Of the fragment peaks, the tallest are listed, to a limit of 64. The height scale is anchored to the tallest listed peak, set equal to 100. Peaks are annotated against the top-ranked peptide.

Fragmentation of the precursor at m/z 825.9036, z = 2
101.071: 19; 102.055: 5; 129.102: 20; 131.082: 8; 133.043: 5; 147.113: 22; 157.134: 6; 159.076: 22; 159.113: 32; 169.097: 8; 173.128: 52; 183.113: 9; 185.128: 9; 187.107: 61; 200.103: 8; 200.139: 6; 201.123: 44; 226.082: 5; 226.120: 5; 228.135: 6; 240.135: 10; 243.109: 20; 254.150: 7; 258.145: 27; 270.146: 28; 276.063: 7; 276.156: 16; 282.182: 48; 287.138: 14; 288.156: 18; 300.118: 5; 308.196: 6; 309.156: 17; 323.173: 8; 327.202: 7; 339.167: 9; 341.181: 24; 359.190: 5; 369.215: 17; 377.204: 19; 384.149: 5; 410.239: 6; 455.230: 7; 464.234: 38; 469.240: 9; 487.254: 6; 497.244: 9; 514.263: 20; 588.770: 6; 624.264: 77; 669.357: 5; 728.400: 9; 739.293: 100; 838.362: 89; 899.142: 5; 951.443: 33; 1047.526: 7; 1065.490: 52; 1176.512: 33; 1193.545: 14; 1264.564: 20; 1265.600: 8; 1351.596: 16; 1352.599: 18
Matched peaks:
| m/z | ion |
|---|---|
| 101.071 | immonium Q |
| 102.055 | immonium E |
| 129.102 | y1-H2O+ |
| 131.082 | internal SA-CO |
| 133.043 | immonium C(cam) |
| 147.113 | y1+ |
| 159.076 | internal SA |
| 159.113 | a2+ |
| 169.097 | b2-H2O+ |
| 173.128 | internal SL-CO |
| 183.113 | internal SL-H2O |
| 187.107 | b2+ |
| 200.103 | internal AQ |
| 200.139 | internal NL-CO |
| 201.123 | internal SL |
| 228.135 | internal NL |
| 243.109 | internal QN |
| 258.145 | y2-H2O+ |
| 270.146 | internal SLS-H2O |
| 276.063 | internal DC(cam) |
| 276.156 | y2+ |
| 282.182 | b3-H2O+ |
| 288.156 | internal SLS |
| 327.202 | internal NLV |
| 359.190 | y3-H2O+ |
| 369.215 | b4-H2O+ |
| 377.204 | y3+ |
| 464.234 | y4+ |
| 588.770 | y10-NH3++ |
| 624.264 | y5+ |
| 739.293 | y6+ |
| 838.362 | y7+ |
| 951.443 | y8+ |
| 1065.490 | y9+ |
| 1176.512 | y10-NH3+ |
| 1193.545 | y10+ |
First choice: VSLSAQNLVDC(cam)STEK 99%
Calculated mass: 1649.7931 Da
Bond coverage: 11 of 14
Protein match: Cathepsin S (CTSS, P25774)
Organism: Homo sapiens
Neutral mass: 1649.793 Da
Stretches of unproven order: V1-S2, L3-A5

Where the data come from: Sample origin: Homo sapiens. The study characterises protein phosphorylation changes in human primary macrophages infected with influenza A virus (H3N2 Udorn) for 6 hours, compared with uninfected cells. Digested lysates were fractionated by strong cation exchange, and the fractions were phosphopeptide-enriched and analysed by LC-MS/MS. Sample conditions: material: primary macrophages; treatment: uninfected; time: 6 h; extract: phosphopeptide enrichment (iron affinity); method: Q Exactive positive DDA top10 HCD, 110 min gradient. The data were collected using HCD fragmentation.